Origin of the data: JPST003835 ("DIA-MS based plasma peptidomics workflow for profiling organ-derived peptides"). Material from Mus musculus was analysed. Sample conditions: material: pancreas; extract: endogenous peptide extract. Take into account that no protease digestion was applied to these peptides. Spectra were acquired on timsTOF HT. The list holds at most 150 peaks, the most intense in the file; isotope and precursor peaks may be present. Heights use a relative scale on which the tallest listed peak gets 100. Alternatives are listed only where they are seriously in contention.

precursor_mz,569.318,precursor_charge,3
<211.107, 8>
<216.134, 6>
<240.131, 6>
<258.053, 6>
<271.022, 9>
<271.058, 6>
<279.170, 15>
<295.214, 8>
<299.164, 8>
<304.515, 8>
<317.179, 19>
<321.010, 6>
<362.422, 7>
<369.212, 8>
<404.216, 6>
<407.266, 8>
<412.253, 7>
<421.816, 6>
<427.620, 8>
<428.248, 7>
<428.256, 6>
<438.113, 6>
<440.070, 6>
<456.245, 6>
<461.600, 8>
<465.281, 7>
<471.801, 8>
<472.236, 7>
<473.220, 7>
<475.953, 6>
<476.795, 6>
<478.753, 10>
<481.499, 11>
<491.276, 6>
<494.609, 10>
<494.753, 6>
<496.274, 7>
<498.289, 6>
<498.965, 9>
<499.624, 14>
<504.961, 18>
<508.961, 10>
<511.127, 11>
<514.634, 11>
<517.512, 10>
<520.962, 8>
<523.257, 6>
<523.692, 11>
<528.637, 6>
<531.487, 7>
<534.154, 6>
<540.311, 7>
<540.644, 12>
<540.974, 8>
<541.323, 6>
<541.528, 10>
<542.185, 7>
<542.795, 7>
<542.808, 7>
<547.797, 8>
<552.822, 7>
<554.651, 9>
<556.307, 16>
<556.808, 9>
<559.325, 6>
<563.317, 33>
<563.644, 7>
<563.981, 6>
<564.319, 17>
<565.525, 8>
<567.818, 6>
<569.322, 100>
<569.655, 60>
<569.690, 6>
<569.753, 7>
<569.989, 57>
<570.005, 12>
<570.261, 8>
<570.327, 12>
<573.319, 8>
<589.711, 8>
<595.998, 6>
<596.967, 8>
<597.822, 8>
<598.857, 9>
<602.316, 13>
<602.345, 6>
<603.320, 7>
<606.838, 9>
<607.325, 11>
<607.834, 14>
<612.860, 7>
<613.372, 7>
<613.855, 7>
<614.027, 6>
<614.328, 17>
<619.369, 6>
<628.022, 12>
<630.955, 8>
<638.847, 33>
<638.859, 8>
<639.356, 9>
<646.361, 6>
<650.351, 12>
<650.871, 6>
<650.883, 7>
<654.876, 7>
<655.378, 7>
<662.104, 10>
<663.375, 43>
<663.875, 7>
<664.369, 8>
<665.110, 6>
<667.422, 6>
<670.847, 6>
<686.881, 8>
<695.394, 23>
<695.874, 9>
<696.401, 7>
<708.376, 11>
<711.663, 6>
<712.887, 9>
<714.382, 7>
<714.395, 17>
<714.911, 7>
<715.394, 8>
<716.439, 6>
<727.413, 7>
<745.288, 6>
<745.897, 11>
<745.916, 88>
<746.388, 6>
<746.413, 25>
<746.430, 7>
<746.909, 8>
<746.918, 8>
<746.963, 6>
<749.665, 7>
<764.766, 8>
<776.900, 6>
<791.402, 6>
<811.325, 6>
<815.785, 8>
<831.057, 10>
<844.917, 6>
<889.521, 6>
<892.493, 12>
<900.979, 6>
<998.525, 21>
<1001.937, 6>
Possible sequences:
1. SKTLGDLVREAEKIF | firm
Chemical formula: C76H128N20O24 | Monoisotopic mass: 1704.9410 Da | Bond coverage: 9 of 14 | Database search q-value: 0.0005 | Order not shown by the fragments: G5-D6, R9-E12, I14-F15
Marked peaks: y2 = 279.170, y3 = 407.266, y7 = 892.493, y8(2+) = 496.274, y9(2+) = 552.822, y11(2+) = 638.847, y12(2+) = 695.394, y13(2+) = 745.916, y14(3+) = 540.311, b2 = 216.134, b3 = 317.179, b6 = 602.316, b12(2+) = 650.351, b13(2+) = 714.395, y12-17(2+) = 686.881, b4-18 = 412.253, p-18(3+) = 563.317, p-17(3+) = 563.644, p(3+) = 569.322, y14(3+) 13C = 540.644, y14(3+) 13C2 = 540.974, p-17(3+) 13C = 563.981, p(3+) 13C = 569.655, p(3+) 13C2 = 569.989, p(3+) 13C3 = 570.327, b6 13C = 603.320, y13(2+) 13C = 746.413, y13(2+) 13C2 = 746.909, y13(2+) 13C2 = 746.918